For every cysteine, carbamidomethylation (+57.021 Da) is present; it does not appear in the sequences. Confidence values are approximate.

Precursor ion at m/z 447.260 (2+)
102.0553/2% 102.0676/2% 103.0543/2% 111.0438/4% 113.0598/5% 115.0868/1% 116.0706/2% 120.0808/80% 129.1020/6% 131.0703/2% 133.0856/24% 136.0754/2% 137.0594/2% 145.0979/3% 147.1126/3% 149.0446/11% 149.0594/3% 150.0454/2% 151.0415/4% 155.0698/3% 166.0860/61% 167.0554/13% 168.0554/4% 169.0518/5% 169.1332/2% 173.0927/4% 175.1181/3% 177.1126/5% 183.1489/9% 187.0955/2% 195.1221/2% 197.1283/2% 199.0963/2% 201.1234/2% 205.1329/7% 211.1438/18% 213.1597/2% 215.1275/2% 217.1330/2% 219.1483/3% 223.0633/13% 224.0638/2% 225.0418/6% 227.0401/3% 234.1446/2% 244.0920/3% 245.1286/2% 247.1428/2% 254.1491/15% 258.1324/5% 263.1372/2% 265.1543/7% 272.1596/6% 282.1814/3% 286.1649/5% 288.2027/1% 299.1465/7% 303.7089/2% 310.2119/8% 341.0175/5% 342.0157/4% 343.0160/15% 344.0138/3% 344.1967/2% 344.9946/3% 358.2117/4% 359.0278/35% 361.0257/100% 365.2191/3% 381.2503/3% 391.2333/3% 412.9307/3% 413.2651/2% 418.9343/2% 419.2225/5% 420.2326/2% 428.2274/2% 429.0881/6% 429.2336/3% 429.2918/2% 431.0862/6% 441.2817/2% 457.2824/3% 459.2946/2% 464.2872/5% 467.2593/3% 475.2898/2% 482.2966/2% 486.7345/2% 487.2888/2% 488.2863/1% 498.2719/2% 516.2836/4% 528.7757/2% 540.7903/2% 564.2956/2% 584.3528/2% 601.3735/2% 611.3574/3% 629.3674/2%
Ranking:
1) ATVFPLVF (confident, 98%)
Chemical formula: C46H68N8O10 | Calculated monoisotopic mass: 892.5058 Da | Matched intensity: 33% | Backbone bonds with an ion: 6 of 7 | Cleavage: one end was not made by the enzyme | Order not shown by the fragments: A1-T2
Fragment ions:
- immonium F, 120.0808
- y1, 166.0860
- b3-H2O, 254.1491
- int PLV, 310.2119
- y2, 265.1543
- b3, 272.1596
- b4, 419.2225
- int FPL, 358.2117
- b5, 516.2836
- b2, 173.0927
- a4, 391.2333
- y4-H2O, 457.2824
- b6-H2O, 611.3574
- a2, 145.0979
- y2-H2O, 247.1428
- b6, 629.3674
- int VFP, 344.1967
- y4, 475.2898
- a6, 601.3735
- b5-H2O, 498.2719
- a5, 488.2863

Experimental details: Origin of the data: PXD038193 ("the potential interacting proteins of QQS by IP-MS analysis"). The sample was obtained from Arabidopsis thaliana. Conditions of this sample: material: anthers; time: flower stage 12-15; genotype: QQS overexpression (35S:QQS-Flag); extract: anti-FLAG immunoprecipitation. Proteolytic enzyme: trypsin. Data were collected with HCD fragmentation on LTQ.